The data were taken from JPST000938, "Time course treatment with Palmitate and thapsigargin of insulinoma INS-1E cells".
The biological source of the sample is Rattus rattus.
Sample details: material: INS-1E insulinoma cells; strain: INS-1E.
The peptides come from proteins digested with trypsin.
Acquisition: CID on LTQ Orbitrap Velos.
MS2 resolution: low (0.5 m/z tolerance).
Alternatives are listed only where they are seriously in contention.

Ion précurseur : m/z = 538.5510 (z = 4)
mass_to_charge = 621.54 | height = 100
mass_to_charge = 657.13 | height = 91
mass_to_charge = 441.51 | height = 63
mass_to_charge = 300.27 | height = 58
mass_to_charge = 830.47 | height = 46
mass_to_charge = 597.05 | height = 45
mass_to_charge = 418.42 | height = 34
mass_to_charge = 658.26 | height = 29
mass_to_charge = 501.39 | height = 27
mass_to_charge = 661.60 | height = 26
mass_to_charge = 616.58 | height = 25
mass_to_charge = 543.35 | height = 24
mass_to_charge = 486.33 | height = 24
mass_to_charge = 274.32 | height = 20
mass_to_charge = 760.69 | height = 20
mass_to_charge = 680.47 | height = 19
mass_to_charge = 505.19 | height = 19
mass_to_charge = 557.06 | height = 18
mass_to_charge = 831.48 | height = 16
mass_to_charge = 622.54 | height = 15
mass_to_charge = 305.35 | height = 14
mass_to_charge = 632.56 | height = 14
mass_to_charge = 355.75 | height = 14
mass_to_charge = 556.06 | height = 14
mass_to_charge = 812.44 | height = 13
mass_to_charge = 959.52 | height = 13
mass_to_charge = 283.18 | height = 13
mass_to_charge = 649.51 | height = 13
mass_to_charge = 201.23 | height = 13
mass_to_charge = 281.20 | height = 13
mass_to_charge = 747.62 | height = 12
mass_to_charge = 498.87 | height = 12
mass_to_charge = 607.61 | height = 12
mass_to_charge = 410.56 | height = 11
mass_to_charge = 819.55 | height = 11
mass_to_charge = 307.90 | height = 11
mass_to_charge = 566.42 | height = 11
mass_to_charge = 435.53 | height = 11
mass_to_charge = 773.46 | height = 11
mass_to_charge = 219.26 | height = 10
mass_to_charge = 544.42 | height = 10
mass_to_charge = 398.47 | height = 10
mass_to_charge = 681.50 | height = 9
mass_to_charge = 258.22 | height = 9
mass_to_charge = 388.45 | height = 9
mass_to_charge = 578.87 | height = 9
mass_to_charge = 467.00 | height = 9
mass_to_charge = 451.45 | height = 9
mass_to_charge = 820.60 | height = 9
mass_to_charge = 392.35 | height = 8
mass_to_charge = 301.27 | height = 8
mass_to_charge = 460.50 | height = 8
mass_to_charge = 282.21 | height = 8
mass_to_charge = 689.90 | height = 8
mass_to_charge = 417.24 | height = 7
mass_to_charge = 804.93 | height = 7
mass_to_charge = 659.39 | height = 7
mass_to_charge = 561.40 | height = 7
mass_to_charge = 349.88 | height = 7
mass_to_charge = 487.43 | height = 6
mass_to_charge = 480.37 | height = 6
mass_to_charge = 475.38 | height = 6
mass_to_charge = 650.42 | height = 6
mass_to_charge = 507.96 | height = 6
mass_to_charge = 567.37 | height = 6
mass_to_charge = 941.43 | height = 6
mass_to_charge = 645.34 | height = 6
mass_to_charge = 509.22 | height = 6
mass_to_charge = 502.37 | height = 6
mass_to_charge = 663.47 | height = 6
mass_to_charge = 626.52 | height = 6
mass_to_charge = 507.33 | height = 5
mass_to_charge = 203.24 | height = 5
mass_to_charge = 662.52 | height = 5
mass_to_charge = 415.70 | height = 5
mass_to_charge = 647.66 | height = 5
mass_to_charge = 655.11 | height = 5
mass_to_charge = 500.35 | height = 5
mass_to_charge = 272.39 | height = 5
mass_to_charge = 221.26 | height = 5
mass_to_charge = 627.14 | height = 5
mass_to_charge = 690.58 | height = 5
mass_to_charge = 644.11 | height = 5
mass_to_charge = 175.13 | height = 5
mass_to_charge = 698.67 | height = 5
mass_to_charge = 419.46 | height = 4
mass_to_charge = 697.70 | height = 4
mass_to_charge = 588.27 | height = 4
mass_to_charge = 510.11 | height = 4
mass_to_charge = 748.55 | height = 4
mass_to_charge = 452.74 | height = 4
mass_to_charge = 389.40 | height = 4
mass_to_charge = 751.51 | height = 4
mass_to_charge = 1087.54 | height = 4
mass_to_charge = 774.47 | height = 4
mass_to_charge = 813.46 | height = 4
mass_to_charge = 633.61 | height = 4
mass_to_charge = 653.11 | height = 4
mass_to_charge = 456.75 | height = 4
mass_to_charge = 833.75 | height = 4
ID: (+304.21)-LTLK(+304.21)QEGDDGPDVR
Est. probability: 0.99
Elemental formula: C78[13C]14H155N25[15N]2O31
Precursor error: -2.0 ppm
Share of listed intensity explained: 29%
Stretches of unproven order: T2-L3, P11-D12
Annotated peaks: y1 (175.13) | y2 (274.32) | b1 (418.42) | b1 iso1 (419.46) | y9^2 (480.37) | y4 (486.33) | y4 iso1 (487.43) | b2-18 (501.39) | b2-18 iso1 (502.37) | y5 (543.35) | b5^2 (597.05) | b3 (632.56) | b3 iso1 (633.61) | b6^2 (661.60) | b8^2 (747.62) | y11^2 (760.69) | y7 (773.46) | y7 iso1 (774.47) | y8-18 (812.44) | y8 (830.47) | y8 iso1 (831.48) | b10^2 (833.75) | y9 (959.52) | y10 (1087.54)